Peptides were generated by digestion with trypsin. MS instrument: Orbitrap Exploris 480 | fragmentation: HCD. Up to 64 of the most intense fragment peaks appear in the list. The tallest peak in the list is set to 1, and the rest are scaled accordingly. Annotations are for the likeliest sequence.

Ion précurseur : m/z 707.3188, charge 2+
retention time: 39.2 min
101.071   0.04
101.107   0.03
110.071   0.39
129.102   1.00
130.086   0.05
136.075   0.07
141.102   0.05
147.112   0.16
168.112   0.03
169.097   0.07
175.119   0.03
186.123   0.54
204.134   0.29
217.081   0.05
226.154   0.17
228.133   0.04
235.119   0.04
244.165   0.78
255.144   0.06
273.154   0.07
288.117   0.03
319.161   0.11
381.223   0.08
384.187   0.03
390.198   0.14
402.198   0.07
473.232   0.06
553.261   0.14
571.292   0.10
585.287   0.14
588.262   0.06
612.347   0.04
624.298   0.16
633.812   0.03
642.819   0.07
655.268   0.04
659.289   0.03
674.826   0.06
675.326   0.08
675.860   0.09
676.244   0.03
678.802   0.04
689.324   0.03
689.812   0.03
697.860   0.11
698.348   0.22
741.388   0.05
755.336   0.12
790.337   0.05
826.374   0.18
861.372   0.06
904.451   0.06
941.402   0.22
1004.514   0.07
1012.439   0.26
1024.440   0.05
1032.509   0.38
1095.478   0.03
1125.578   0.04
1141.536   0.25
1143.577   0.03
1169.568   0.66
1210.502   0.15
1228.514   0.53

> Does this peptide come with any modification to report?
No modification to report.

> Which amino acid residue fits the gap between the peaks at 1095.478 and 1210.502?
The peaks are 115.024 apart, matching aspartate (D) with residue mass 115.027.

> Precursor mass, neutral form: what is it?
Taking the proton mass 1.00728 off the m/z and then multiplying by 2 gives 1412.623 Da.

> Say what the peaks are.
y1 +K (147.112), y2 +G (204.134), y3 +D (319.161), y4 +A (390.198), y5 +Y (553.261), y6 +A (624.298), y7 +M (755.336), y8 +A (826.374), y9 +D (941.402), y10 +A (1012.439), y12 +SE (1228.514), y13²⁺ +K (678.802), b2 +GK (186.123), b3 +S (273.154), b4 +E (402.198), b5 +A (473.232), b6 +D (588.262), b8 +AM (790.337), b9 +A (861.372), b10 +Y (1024.440), b11 +A (1095.478), b12 +D (1210.502), y1-H2O (129.102), y1-NH3 (130.086), b2-H2O (168.112), b2-NH3 (169.097), b3-H2O (255.144), b4-H2O (384.187), int(SE) (217.081), int(SEA) (288.117), imm. K (101.107), imm. Y (136.075)

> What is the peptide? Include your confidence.
GKSEADAMAYADGK (99%)
Apparently also in the isolation window: INLRDEYQHPK [z=2] - b2 (228.133), y2 (244.165), y3 (381.223), b5 (612.347), b6 (741.388), b7 (904.451), b8 (1032.509), b9 (1169.568)